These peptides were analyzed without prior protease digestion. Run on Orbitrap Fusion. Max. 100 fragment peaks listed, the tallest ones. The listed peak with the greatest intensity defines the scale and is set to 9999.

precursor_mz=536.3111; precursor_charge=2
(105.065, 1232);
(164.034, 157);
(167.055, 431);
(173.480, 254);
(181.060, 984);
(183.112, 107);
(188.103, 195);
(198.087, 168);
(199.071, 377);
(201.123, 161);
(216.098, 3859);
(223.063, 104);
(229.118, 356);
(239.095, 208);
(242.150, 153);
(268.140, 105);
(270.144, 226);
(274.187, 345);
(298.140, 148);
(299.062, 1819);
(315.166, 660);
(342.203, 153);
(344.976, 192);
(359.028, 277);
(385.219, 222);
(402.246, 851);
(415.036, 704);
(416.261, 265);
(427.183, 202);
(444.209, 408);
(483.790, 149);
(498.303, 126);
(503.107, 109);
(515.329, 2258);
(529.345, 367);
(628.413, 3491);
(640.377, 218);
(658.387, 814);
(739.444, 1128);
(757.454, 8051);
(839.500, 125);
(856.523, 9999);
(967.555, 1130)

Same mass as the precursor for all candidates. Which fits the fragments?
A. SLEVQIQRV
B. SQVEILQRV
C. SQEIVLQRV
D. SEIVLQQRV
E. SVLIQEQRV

B; SQVEILQRV.

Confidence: 99%
Annotation: 188.103 (a(2)), 198.087 (b(2)-H2O), 199.071 (b(2)-NH3), 201.123 (internal-VE-CO), 216.098 (b(2)), 229.118 (internal-VE), 242.150 (internal-LQ), 274.187 (y(2)), 298.140 (b(3)-NH3), 315.166 (b(3)), 342.203 (internal-VEI), 385.219 (y(3)-NH3), 402.246 (y(3)), 427.183 (b(4)-NH3), 444.209 (b(4)), 483.790 (y(8)-H2O^2+), 498.303 (y(4)-NH3), 515.329 (y(4)), 628.413 (y(5)), 739.444 (y(6)-H2O), 757.454 (y(6)), 839.500 (y(7)-NH3), 856.523 (y(7)), 967.555 (y(8)-NH3)